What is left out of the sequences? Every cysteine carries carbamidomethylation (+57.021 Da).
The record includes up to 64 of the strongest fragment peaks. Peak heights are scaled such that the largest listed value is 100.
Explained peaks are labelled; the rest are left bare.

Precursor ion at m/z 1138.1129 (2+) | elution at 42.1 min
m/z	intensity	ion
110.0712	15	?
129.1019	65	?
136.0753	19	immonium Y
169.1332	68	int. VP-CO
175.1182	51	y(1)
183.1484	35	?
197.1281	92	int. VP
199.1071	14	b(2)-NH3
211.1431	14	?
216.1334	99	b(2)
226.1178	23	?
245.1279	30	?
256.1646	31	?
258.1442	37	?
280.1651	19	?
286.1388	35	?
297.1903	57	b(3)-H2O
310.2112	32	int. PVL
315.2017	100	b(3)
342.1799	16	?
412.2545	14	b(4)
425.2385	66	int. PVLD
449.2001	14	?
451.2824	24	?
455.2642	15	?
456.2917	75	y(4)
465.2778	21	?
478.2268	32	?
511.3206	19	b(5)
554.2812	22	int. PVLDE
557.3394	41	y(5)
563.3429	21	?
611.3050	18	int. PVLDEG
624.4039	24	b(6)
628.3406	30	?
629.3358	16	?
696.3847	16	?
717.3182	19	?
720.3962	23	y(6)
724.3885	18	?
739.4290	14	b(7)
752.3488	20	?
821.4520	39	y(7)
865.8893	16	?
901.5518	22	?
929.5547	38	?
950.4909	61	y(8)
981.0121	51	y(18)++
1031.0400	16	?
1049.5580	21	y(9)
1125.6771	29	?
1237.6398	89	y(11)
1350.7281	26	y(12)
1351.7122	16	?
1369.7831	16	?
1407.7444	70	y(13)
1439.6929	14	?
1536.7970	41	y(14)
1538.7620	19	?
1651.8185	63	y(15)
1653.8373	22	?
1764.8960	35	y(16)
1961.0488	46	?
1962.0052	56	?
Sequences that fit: {"SKVPVLDEGLTSVETYTPAIR": "99%"}
Mods: none; Formula: C101H167N25O34; Mass error: +0.2 ppm; Backbone bonds with an ion: 16 of 20; Source protein: Protein ELYS (AHCTF1, Q8WYP5); Residues: 1426-1446

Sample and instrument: Sample species: Homo sapiens. Recorded for this sample: run type: fraction series; strain: HCCLM3; material: cells; health: hepatocellular carcinoma; method: Q Exactive, data-dependent LC-MS/MS. The technique used to fragment the peptides was HCD.